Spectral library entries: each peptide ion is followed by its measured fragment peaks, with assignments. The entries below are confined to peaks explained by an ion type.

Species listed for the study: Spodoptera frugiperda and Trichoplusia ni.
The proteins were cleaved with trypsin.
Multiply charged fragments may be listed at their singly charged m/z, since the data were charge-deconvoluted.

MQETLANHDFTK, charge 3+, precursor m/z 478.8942
> {129.103, 15%} <y1-H2O>
> {130.087, 12%} <y1-NH3>
> {147.113, 21%} <y1>
> {187.144, 16%} <int TL-CO>
> {203.103, 5%} <int ET-CO>
> {213.087, 14%} <int ET-H2O>
> {215.139, 5%} <int TL>
> {230.114, 6%} <int QE-CO>
> {231.097, 7%} <int ET>
> {240.098, 6%} <int QE-H2O>
> {243.080, 13%} <b2-NH3>
> {248.161, 16%} <y2>
> {253.093, 5%} <int HD>
> {258.109, 8%} <int QE>
> {260.107, 22%} <b2>
> {367.136, 7%} <int NHD>
> {395.229, 21%} <y3>
> {438.173, 9%} <int ANHD>
> {510.257, 24%} <y4>
> {629.308, 6%} <y5-H2O>
> {643.313, 15%} <y11-H2O++>
> {647.316, 38%} <y5>
> {744.331, 12%} <y6-NH3>
> {761.359, 46%} <y6>
> {815.369, 16%} <y7-NH3>
> {832.396, 100%} <y7>
> {945.480, 53%} <y8>
> {1028.511, 8%} <y9-H2O>
> {1046.528, 47%} <y9>
> {1157.558, 30%} <y10-H2O>
> {1175.568, 18%} <y10>
> {1285.618, 9%} <y11-H2O>
> {1286.608, 55%} <y11-NH3>
Confidence in the match: very strong, 99%

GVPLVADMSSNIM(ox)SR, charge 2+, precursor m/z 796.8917
> {129.103, 10%} <a2>
> {175.120, 7%} <y1>
> {254.150, 12%} <b3>
> {262.152, 5%} <y2>
> {310.213, 32%} <int VPL>
> {339.240, 6%} <a4>
> {367.234, 18%} <b4>
> {381.250, 10%} <int PLVA>
> {409.189, 6%} <y3>
> {438.308, 6%} <a5>
> {466.307, 6%} <b5>
> {496.279, 15%} <int PLVAD>
> {522.271, 4%} <y4>
> {636.316, 4%} <y5>
> {659.346, 8%} <y6-CH4SO>
> {723.349, 14%} <y6>
> {746.386, 17%} <y7-CH4SO>
> {810.383, 35%} <y7>
> {877.418, 31%} <y8-CH4SO>
> {941.416, 40%} <y8>
> {992.449, 41%} <y9-CH4SO>
> {1056.448, 51%} <y9>
> {1063.485, 100%} <y10-CH4SO>
> {1162.550, 54%} <y11-CH4SO>
> {1226.552, 65%} <y11>
> {1275.633, 9%} <y12-CH4SO>
> {1339.641, 14%} <y12>
> {1372.685, 10%} <y13-CH4SO>
> {1436.691, 26%} <y13>
Confidence in the match: very strong, 99%

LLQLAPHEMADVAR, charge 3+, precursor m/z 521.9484
> {175.119, 3%} <y1>
> {199.181, 27%} <a2>
> {207.125, 2%} <int PH-CO>
> {214.155, 4%} <int LQ-CO>
> {227.176, 8%} <b2>
> {235.119, 7%} <int PH>
> {242.150, 11%} <int LQ>
> {246.157, 1%} <y2>
> {267.109, 2%} <int HE>
> {313.187, 5%} <int QLA>
> {345.225, 10%} <y3>
> {355.235, 7%} <b3>
> {364.164, 1%} <int PHE>
> {460.252, 3%} <y4>
> {531.289, 6%} <y5>
> {660.331, 9%} <y12-H2O++>
> {660.825, 36%} <y12-NH3++>
> {681.266, 2%} <int PHEMAD>
> {773.360, 1%} <y7-H2O>
> {791.371, 28%} <y7>
> {928.431, 41%} <y8>
> {1007.476, 3%} <y9-H2O>
> {1025.484, 100%} <y9>
> {1078.505, 2%} <y10-H2O>
> {1096.521, 26%} <y10>
> {1209.606, 9%} <y11>
> {1319.653, 7%} <y12-H2O>
> {1337.667, 7%} <y12>
> {1450.748, 8%} <y13>
Confidence in the match: very strong, 98%

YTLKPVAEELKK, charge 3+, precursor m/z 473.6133
> {129.102, 63%} <y1-H2O>
> {130.087, 3%} <y1-NH3>
> {136.076, 69%} <imm(Y)>
> {147.113, 10%} <y1>
> {169.134, 2%} <int PV-CO>
> {187.146, 4%} <int TL-CO>
> {197.128, 4%} <int PV>
> {215.140, 5%} <int TL>
> {237.125, 16%} <a2>
> {242.188, 13%} <int LK>
> {265.119, 6%} <b2>
> {275.210, 4%} <y2>
> {388.292, 4%} <y3>
> {517.333, 3%} <y4>
> {526.249, 3%} <int PVAEE>
> {628.385, 9%} <y11++>
> {646.379, 5%} <y5>
> {702.425, 5%} <b6>
> {717.417, 13%} <y6>
> {816.496, 5%} <y7>
> {913.537, 100%} <y8>
> {1041.644, 10%} <y9>
Confidence in the match: very strong, 99%